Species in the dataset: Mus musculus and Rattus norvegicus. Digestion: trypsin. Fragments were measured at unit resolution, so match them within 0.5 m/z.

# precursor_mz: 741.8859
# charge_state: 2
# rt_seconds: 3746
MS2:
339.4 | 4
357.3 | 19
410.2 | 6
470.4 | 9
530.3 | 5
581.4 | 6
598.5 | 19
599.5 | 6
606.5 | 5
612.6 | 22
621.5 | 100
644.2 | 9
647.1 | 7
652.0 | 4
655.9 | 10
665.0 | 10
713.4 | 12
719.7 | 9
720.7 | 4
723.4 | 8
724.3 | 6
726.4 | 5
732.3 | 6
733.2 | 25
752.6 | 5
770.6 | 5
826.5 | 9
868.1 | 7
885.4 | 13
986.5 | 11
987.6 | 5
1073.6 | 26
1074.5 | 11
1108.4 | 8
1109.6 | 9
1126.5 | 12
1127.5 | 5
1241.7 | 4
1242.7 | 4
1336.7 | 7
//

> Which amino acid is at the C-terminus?
Lysine (K)

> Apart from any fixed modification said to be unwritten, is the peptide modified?
Yes. Modification(s): carbamidomethylation on C7.

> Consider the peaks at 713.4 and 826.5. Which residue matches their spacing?
The spacing comes out at 113.1. That corresponds to leucine or isoleucine (L/I), residue mass 113.1.

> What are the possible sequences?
{"GPSPASC(+57.02)IDQLPIK": "almost certain"}

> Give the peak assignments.
621.5 -> y11^2+, 1073.6 -> y9, 733.2 -> prec-H2O^2+, 598.5 -> y5, 357.3 -> y3, 885.4 -> b9, 713.4 -> y6, 1126.5 -> b11, 1074.5 -> y9 iso1, 986.5 -> y8, 655.9 -> y12-H2O^2+, 665.0 -> y12^2+, 470.4 -> y4, 826.5 -> y7, 1109.6 -> b11-NH3, 1336.7 -> b13, 599.5 -> y5 iso1, 581.4 -> y5-NH3, 410.2 -> b5, 987.6 -> y8 iso1, 1241.7 -> y11

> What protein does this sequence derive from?
Synaptotagmin-11 (Syt11, O08835, Rattus norvegicus), residues 111 to 124.

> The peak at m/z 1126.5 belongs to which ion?
That's b11 at m/z 1126.5, in other words the first 11 residues (GPSPASCIDQL), charge 1+.

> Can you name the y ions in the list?
y3, y4, y5, y6, y7, y8, y9, y11 and y12.

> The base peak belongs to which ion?
The peak at m/z 621.5 is the ion y11^2+, which here means the last 11 residues (PASCIDQLPIK), charge 2+.